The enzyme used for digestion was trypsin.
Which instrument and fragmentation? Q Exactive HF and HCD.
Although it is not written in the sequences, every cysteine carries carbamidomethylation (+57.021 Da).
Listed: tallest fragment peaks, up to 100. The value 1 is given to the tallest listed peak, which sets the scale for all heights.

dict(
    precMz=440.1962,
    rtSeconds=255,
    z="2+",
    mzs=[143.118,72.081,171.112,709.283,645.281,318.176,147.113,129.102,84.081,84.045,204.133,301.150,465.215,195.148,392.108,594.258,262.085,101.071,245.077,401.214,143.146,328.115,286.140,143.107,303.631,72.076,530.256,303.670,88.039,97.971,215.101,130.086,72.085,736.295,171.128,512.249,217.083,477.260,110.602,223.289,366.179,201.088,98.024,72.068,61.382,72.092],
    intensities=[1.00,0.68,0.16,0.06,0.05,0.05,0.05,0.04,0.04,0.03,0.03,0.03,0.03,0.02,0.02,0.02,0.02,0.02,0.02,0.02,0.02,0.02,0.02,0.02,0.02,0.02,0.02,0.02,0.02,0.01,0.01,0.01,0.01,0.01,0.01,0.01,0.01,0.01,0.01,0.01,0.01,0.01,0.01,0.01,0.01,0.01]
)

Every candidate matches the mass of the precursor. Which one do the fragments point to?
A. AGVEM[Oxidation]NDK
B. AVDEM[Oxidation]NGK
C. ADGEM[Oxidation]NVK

Candidate B, AVDEM[Oxidation]NGK. Looking at matched b and y ions, we get 1 for A, 8 for B and 1 for C.

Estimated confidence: 0.99
Peak labels: 147.11 = y(1), 204.13 = y(2), 318.18 = y(3), 465.22 = y(4), 594.26 = y(5), 709.28 = y(6), 171.11 = b(2), 286.14 = b(3), 129.10 = y(1)-H2O, 130.09 = y(1)-NH3, 301.15 = y(3)-NH3, 401.21 = y(4)-CH4SO, 530.26 = y(5)-CH4SO, 645.28 = y(6)-CH4SO, 143.12 = a(2), 215.10 = int. VD, 217.08 = int. DE-CO, 245.08 = int. DE, 262.09 = int. M[Oxidation]N, 72.08 = immonium V, 84.05 = immonium E-H2O, 84.08 = immonium K-NH3, 88.04 = immonium D